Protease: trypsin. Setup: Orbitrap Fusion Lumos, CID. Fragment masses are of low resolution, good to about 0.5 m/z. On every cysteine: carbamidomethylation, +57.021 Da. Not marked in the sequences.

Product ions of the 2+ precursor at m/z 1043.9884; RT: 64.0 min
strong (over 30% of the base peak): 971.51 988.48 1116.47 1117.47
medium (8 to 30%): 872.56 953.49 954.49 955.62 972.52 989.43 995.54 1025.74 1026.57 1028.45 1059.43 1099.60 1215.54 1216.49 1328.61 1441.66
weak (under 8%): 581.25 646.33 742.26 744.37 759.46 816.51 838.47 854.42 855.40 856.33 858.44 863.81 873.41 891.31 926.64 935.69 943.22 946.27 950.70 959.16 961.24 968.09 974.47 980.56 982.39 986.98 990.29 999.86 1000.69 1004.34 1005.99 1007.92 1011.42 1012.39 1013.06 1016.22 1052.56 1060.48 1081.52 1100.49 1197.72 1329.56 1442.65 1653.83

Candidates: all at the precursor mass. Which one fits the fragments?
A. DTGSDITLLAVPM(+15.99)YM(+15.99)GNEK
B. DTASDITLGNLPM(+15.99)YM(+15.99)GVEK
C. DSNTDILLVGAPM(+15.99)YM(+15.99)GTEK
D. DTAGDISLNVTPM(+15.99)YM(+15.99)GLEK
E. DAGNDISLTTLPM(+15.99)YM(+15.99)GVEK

Answer: C
b and y ion matches: 3 for A, 4 for B, 17 for C, 3 for D and 4 for E.

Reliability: near certain
Labelled peaks: 581.25 y5; 646.33 b6; 742.26 b7-NH3; 744.37 y6; 759.46 b7; 854.42 b8-H2O; 855.40 b8-NH3; 856.33 b8-NH3 isotope; 872.56 b8; 891.31 y7; 953.49 b9-H2O; 954.49 b9-NH3; 955.62 b9-NH3 isotope; 971.51 b9; 972.52 b9 isotope; 988.48 y8; 989.43 y8 isotope; 1011.42 b10-NH3; 1028.45 b10; 1059.43 y9; 1060.48 y9 isotope; 1081.52 b11-H2O; 1099.60 b11; 1100.49 b11 isotope; 1116.47 y10; 1117.47 y10 isotope; 1215.54 y11; 1216.49 y11 isotope; 1328.61 y12; 1329.56 y12 isotope; 1441.66 y13; 1442.65 y13 isotope; 1653.83 b15